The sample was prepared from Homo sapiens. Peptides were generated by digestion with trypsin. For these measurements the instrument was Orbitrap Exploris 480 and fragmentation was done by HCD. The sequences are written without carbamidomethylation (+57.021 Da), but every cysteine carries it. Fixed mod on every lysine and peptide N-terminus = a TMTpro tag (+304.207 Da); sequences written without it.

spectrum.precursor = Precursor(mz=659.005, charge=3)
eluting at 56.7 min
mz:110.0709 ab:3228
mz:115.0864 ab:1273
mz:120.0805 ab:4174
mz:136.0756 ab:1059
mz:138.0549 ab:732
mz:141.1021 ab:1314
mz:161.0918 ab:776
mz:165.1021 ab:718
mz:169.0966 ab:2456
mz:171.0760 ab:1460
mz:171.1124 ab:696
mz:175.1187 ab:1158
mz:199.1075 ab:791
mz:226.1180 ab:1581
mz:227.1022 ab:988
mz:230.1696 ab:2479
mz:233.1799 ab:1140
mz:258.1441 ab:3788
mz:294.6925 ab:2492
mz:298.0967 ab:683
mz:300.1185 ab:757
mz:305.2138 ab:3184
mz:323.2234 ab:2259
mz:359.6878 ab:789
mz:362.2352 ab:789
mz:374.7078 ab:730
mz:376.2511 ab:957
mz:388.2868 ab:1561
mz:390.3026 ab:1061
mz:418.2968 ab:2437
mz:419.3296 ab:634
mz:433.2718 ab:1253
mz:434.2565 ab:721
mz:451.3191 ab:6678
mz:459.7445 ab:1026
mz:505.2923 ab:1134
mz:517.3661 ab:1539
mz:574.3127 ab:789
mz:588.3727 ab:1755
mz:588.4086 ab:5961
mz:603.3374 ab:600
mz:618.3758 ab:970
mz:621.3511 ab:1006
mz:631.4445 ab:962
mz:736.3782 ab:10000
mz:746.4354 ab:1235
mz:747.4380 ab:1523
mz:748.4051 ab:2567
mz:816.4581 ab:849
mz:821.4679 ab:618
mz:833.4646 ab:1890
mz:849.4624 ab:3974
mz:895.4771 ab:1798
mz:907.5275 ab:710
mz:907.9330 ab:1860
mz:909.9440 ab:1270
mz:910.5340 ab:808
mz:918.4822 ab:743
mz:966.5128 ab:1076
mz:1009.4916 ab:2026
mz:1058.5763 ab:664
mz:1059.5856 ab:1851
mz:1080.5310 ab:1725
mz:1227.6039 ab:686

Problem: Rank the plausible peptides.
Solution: GASTDICAFCHK
Confidence: very high, 99%

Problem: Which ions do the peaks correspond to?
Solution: imm. H at 110.0709; imm. F at 120.0805; y2(2+) at 294.6925; int CH at 298.0967; tag ion at 305.2138; b1 at 362.2352; y3(2+) at 374.7078; b2 at 433.2718; y1 at 451.3191; y2 at 588.3727; b4-18 at 603.3374; b4 at 621.3511; b5 at 736.3782; y3 at 748.4051; a6 at 821.4679; b6 at 849.4624; y4 at 895.4771; y5 at 966.5128; b7 at 1009.4916; b8 at 1080.5310; b9 at 1227.6039

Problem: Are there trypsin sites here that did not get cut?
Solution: No missed sites.

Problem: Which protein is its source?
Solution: Filamin-binding LIM protein 1 (FBLIM1, Q8WUP2), residues 177 to 188.

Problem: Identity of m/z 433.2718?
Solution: Assignment for m/z 433.2718: b2, i.e. the first 2 residues (GA), charge 1+.